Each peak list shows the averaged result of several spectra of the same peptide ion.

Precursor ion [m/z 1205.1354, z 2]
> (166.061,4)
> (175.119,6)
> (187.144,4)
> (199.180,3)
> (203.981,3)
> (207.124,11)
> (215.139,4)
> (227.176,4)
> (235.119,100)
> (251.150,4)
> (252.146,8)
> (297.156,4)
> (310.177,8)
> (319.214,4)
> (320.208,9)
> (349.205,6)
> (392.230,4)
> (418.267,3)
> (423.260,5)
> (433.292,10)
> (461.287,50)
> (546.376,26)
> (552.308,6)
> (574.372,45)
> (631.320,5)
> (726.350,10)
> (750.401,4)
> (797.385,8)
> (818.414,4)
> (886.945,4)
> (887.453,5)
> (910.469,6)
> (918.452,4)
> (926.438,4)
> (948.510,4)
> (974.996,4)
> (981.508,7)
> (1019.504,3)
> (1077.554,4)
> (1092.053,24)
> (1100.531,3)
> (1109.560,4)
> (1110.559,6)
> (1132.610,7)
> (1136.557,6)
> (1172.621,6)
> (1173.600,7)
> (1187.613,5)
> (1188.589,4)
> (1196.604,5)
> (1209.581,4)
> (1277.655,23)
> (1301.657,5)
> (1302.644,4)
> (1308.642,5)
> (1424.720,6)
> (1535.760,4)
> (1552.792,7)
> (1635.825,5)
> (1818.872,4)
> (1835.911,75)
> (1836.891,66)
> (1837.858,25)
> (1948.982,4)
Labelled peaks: [(310.18, "y2"), (423.26, "y3"), (552.31, "y4"), (726.35, "y5"), (797.39, "y6"), (910.47, "y7"), (981.51, "y8"), (1109.56, "y9"), (1277.66, "y11"), (1424.72, "y12"), (1552.79, "y13"), (1835.91, "y16"), (918.45, "y16^2"), (1948.98, "y17"), (975.00, "y17^2"), (1092.05, "y19^2"), (227.18, "b2"), (461.29, "b4"), (574.37, "b5"), (1132.61, "b10"), (750.40, "b14^2"), (1535.76, "y13-NH3"), (1818.87, "y16-NH3"), (199.18, "a2"), (433.29, "a4"), (546.38, "a5"), (207.12, "internal-PH-CO"), (235.12, "internal-PH"), (251.15, "internal-HI"), (297.16, "internal-PAQ"), (631.32, "internal-PHIPAD"), (1836.89, "y16 13C")]
Peptide candidates: {"LLPHIPADQFPAQALAC(pam)ELYK": "very high"}
Molecular formula: C112H173N27O30S; Explained intensity: 76%; Backbone bonds with an ion: 14 of 20; Taxon: Escherichia coli; Stretches of unproven order: P3-H4, P6-D8, P11-A12, Y20-K21

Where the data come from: The sample was prepared from Escherichia coli. Dissociation method: HCD.